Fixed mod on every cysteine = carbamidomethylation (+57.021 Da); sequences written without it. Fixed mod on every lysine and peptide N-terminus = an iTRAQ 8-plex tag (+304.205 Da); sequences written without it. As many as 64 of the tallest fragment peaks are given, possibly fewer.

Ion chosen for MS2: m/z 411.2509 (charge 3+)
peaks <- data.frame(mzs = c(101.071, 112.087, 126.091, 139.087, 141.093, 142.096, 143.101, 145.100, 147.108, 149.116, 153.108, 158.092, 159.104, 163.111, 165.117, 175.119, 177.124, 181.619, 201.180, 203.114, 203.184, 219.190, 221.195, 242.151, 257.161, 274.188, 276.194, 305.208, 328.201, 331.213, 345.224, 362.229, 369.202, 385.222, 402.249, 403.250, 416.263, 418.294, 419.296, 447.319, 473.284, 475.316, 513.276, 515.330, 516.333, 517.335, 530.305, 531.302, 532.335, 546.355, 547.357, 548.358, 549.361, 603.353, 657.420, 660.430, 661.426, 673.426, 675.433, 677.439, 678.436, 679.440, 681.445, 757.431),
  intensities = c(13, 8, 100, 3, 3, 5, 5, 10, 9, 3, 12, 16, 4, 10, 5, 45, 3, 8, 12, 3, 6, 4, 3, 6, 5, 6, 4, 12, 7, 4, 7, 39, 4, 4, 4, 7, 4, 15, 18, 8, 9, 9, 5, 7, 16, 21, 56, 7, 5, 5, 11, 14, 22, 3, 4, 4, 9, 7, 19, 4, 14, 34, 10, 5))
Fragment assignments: 530.305 y6, 175.119 y1, 362.229 b1, 158.092 y1-NH3, 475.316 b2, 473.284 y5, 447.319 a2, 112.087 immonium R-NH3, 328.201 y3-NH3, 345.224 y3, 242.151 int(GAL), 513.276 y6-NH3, 757.431 y8, 416.263 y4
Proposed sequence: GLRAGGALGR
ID confidence: 0.85
Not ruled out: -
Mods: only the fixed ones
Chemical formula: C45[13C]7H94N19[15N]O14
Calculated mass: 1230.7464 Da
Explained intensity: 30%
Cleavages seen: 7 of 9
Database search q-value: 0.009
Order taken from the database: R3-A4, L8-G9

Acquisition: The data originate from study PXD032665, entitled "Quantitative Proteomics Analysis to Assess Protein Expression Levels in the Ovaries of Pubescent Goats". Sampled organism(s): Capra hircus. Recorded for this sample: strain: Anhui white goat; material: ovary; itraq mix: prepubertal and pubertal ovaries. Protease: trypsin. The instrument in this experiment was Q Exactive HF.